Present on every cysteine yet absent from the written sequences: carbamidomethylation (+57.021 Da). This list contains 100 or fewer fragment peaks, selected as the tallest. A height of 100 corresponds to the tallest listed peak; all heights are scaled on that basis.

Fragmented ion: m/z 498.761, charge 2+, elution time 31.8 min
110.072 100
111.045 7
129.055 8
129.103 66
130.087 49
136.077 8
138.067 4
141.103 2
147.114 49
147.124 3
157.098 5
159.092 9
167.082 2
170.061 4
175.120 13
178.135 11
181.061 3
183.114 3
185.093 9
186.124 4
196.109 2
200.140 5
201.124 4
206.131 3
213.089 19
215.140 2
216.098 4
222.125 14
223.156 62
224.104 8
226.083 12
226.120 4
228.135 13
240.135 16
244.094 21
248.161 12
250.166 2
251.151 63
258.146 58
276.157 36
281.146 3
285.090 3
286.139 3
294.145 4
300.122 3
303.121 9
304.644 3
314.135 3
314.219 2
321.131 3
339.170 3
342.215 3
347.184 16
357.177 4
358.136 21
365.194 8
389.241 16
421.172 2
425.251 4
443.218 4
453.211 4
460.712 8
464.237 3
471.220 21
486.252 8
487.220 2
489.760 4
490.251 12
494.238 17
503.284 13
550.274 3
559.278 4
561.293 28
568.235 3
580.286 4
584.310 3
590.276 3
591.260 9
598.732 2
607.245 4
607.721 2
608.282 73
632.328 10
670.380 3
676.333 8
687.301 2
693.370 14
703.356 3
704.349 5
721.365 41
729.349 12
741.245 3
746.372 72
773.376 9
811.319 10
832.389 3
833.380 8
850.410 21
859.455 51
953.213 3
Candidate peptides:
1) HLNENIEK | near certain, 99%
Modified residues: none
Matched intensity: 74%
Cleavages seen: 7 of 7
Neutral mass: 995.507 Da
Order taken from the database: none
Ion assignments: 110.072 [imm(H)]; 129.103 [y1-H2O]; 130.087 [y1-NH3]; 147.114 [y1]; 200.140 [int(LN-CO)]; 216.098 [int(NE-CO)]; 223.156 [a2]; 226.083 [int(NE-H2O)]; 228.135 [int(LN)]; 244.094 [int(NE)]; 251.151 [b2]; 258.146 [y2-H2O]; 276.157 [y2]; 304.644 [b5^2]; 339.170 [int(LNE-H2O)]; 347.184 [b3-H2O]; 357.177 [int(LNE)]; 358.136 [int(NEN)]; 365.194 [b3]; 389.241 [y3]; 471.220 [int(LNEN)]; 489.760 [parent-H2O^2]; 490.251 [parent-NH3^2]; 494.238 [b4]; 503.284 [y4]; 580.286 [a5]; 590.276 [b5-H2O]; 591.260 [b5-NH3]; 608.282 [b5]; 632.328 [y5]; 693.370 [a6]; 703.356 [b6-H2O]; 721.365 [b6]; 729.349 [y6-NH3]; 746.372 [y6]; 833.380 [b7-NH3]; 850.410 [b7]; 859.455 [y7]

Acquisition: Source species: Homo sapiens. Fragmented using HCD.